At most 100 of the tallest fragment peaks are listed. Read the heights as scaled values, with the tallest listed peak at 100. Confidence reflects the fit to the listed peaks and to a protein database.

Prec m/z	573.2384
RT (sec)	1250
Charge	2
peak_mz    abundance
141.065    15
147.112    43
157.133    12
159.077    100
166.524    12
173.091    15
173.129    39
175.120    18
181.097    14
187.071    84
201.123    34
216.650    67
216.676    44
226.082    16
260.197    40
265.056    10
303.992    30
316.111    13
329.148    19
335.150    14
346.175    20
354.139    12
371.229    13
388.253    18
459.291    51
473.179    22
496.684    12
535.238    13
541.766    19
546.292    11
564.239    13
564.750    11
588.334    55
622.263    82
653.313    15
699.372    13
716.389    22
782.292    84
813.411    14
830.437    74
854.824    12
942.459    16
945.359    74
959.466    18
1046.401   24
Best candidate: VTYC[Carbamidomethyl]SAEC[Carbamidomethyl]R (0.99)
Modified residues: carbamidomethylation on C4 and carbamidomethylation on C8
Formula: C45H72N14O17S2
Calculated mass: 1144.4641 Da
Precursor mass error: -1.6 ppm
Share of listed intensity explained: 32%
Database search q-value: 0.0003
Protein match: Protein-lysine N-trimethyltransferase SMYD5 (SMYD5, A1L522)
Residues: 116-124
Species: Bos taurus
Observed mass: 1144.462 Da
Annotated peaks:
- 173.129: a2
- 175.120: y1
- 201.123: b2
- 335.150: y2
- 346.175: b3-H2O
- 473.179: y7²⁺
- 535.238: y4
- 564.239: precursor-H2O²⁺
- 622.263: y5
- 782.292: y6
- 945.359: y7
- 1046.401: y8

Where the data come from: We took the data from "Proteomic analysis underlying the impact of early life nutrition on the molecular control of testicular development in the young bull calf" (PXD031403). Species: Bos taurus. Experimental condition: material: testes parenchyma. The proteins were cleaved with trypsin. Fragmentation was carried out by HCD, with Q Exactive as the instrument.